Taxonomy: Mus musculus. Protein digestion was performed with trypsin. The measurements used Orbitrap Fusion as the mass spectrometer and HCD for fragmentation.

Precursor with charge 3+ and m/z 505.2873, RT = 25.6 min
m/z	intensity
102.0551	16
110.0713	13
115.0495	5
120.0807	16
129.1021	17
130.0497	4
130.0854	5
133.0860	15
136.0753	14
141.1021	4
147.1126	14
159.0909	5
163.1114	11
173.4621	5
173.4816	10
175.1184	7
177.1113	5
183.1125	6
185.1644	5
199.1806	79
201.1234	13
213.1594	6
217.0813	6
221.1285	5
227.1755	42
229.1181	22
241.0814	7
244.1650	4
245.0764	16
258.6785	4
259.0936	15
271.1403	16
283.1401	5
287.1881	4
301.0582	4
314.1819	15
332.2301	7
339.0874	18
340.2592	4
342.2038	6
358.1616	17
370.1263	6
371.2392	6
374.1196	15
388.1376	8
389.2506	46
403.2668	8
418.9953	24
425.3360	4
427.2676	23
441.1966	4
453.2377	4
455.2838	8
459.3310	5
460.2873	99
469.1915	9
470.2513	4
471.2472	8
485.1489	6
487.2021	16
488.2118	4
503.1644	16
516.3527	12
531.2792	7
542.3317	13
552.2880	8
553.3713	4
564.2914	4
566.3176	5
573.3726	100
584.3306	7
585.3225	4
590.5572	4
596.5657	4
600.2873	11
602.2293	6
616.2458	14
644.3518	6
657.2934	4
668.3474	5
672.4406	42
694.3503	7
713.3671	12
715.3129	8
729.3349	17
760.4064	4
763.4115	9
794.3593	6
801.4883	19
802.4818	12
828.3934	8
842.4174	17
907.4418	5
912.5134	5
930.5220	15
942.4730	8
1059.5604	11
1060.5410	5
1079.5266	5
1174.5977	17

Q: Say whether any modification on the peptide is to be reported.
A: Yes. Present: a diglycine remnant of ubiquitin on K11.

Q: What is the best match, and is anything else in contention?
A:
  LLLDEEEVLAK[GG]K, probability 0.99

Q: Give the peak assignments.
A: 102.0551 Imm-E, 129.1021 y1-H2O, 130.0854 y1-NH3, 147.1126 y1, 185.1644 int. VL-CO, 199.1806 a2, 201.1234 int. LD-CO, 213.1594 int. VL, 217.0813 int. DE-CO, 227.1755 b2, 229.1181 int. LD, 241.0814 int. EE-H2O, 245.0764 int. DE, 259.0936 int. EE, 287.1881 y4²⁺, 314.1819 int. AK[GG], 340.2592 b3, 342.2038 int. LLD, 358.1616 int. LDE, 370.1263 int. EEE-H2O, 371.2392 y2-H2O, 374.1196 int. DEE, 388.1376 int. EEE, 389.2506 y2, 427.2676 int. LAK[GG], 455.2838 b4, 460.2873 y3, 471.2472 int. LLDE, 487.2021 int. LDEE, 503.1644 int. DEEE, 566.3176 b5-H2O, 573.3726 y4, 584.3306 b5, 644.3518 y10²⁺, 672.4406 y5, 713.3671 b6, 801.4883 y6, 842.4174 b7, 912.5134 y7-H2O, 930.5220 y7, 1059.5604 y8, 1174.5977 y9

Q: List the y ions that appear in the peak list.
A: y1, y2, y3, y4, y5, y6, y7, y8, y9 and y10.